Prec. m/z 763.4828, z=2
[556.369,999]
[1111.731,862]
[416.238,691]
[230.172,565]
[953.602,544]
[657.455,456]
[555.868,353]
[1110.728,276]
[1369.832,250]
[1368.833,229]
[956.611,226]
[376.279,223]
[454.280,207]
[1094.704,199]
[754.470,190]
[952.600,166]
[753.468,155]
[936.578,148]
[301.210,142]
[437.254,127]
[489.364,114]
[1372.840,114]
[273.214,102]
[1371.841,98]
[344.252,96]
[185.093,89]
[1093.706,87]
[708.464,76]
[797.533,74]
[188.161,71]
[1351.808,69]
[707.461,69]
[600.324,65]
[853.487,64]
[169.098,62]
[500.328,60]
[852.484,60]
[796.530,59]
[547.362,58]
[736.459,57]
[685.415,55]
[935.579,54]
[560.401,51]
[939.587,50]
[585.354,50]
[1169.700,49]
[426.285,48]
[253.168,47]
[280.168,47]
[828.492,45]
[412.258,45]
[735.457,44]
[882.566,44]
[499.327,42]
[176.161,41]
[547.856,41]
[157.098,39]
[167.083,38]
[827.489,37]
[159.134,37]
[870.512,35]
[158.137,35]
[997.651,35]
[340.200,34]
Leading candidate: (tmt)-ADPSLRPALK(tmt) (99%)
PTMs: a TMT 6/10/11-plex tag on the N-terminus and a TMT 6/10/11-plex tag on K10; Calculated mass: 1524.9394 Da; Precursor error: +7.7 ppm; Share of listed intensity explained: 39%; Backbone bonds with an ion: 7 of 9; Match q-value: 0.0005; From protein: Small ribosomal subunit protein uS9 (rpsI, B8FW05); Protein positions: 91-100; Protein's organism: Desulfitobacterium hafniense; Stretches of unproven order: P3-S4, L5-R6
Peak annotations:
- 230.172: intact tag
- 273.214: a1
- 301.210: b1
- 376.279: y1
- 416.238: b2
- 454.280: int PSLR
- 489.364: y2
- 555.868: y8++
- 560.401: y3
- 600.324: b4
- 657.455: y4
- 754.470: precursor-H2O++
- 796.530: y5-NH3
- 852.484: b6-NH3
- 853.487: b6-NH3 M+1
- 1093.706: y8-NH3
- 1110.728: y8

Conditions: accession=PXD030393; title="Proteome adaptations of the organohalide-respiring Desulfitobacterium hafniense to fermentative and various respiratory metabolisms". The sample comes from Desulfitobacterium hafniense DCB-2. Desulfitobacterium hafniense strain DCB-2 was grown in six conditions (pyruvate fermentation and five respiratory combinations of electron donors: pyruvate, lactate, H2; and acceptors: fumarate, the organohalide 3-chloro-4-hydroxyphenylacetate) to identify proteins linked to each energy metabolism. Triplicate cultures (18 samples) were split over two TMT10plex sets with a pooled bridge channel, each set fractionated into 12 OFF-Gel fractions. Conditions of this sample: strain: DCB-2; material: cells; extract: OFF-Gel peptide fraction; fraction: 12. The peptides result from digestion with trypsin. Data were collected with HCD fragmentation on Orbitrap Fusion Lumos.